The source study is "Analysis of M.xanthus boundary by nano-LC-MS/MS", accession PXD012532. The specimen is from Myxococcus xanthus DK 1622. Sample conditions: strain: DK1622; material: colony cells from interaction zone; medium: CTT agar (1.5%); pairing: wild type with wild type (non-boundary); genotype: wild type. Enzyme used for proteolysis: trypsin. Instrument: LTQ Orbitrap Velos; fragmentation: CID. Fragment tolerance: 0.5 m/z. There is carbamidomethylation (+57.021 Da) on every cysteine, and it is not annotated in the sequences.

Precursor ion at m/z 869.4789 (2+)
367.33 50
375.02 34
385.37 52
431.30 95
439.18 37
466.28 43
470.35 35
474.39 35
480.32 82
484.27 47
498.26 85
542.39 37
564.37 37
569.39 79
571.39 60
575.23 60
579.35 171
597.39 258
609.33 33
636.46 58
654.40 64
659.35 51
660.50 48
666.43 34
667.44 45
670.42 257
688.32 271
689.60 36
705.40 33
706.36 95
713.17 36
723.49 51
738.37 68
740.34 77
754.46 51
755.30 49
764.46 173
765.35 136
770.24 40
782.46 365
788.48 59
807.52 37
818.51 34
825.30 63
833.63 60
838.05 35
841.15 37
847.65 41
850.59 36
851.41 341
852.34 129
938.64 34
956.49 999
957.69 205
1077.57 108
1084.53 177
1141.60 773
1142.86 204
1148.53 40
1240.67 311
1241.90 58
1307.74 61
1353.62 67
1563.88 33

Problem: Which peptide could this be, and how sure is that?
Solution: {"GTLLLVGQPAEEVGAGAR": 0.99}

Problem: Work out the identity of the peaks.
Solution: 431.30: y5 | 659.35: y7 | 788.48: y8 | 956.49: y10 | 1084.53: y11 | 1141.60: y12 | 571.39: y12++ | 1240.67: y13 | 1353.62: y14 | 841.15: y17++ | 385.37: b4 | 498.26: b5 | 597.39: b6 | 654.40: b7 | 782.46: b8 | 1307.74: b13 | 1563.88: b17 | 367.33: b4-H2O | 480.32: b5-H2O | 579.35: b6-H2O | 636.46: b7-H2O | 764.46: b8-H2O | 470.35: a5 | 569.39: a6 | 754.46: a8